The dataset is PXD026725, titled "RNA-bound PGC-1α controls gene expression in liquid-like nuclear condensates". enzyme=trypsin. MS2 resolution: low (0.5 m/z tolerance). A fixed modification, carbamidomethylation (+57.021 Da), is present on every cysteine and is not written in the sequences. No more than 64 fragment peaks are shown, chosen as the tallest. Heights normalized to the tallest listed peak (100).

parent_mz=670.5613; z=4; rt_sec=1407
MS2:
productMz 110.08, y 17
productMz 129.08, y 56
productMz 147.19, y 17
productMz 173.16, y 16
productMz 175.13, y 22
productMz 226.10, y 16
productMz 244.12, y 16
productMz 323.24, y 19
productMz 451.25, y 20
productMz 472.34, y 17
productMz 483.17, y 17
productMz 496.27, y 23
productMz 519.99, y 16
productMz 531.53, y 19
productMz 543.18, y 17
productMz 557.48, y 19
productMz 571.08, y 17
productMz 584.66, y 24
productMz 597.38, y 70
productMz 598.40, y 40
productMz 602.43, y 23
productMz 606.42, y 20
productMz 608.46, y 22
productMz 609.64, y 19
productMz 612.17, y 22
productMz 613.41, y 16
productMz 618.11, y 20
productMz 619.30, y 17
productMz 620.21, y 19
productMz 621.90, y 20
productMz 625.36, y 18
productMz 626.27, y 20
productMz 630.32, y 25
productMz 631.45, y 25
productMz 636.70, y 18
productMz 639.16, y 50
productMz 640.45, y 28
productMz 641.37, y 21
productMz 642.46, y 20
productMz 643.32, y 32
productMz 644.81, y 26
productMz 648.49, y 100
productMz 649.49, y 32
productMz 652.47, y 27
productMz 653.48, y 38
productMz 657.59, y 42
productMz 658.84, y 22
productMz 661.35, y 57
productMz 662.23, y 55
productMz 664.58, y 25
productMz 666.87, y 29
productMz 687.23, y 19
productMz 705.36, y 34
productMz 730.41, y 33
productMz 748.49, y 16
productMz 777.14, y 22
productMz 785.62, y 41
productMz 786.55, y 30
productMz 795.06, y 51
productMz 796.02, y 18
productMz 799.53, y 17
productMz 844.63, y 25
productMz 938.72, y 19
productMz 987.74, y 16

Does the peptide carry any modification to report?
No, none to report.

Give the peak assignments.
147.19,y1 +K
597.38,y5
785.62,y7 +ST
987.74,y9 +SD
730.41,y13^2+
795.06,y14^2+ +E
844.63,y15^2+ +V
938.72,y17^2+ +ST
626.27,y17^3+
244.12,b2 +QD
648.49,b6
705.36,b7 +G
129.08,y1-H2O
226.10,b2-H2O
630.32,b6-H2O
649.49,b6 isotope

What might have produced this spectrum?
#1 QDTSSEGVSTVEDQNDSDSTPPKKK (0.99)

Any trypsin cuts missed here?
No cut occurred after K23 and K24, so the count is 2.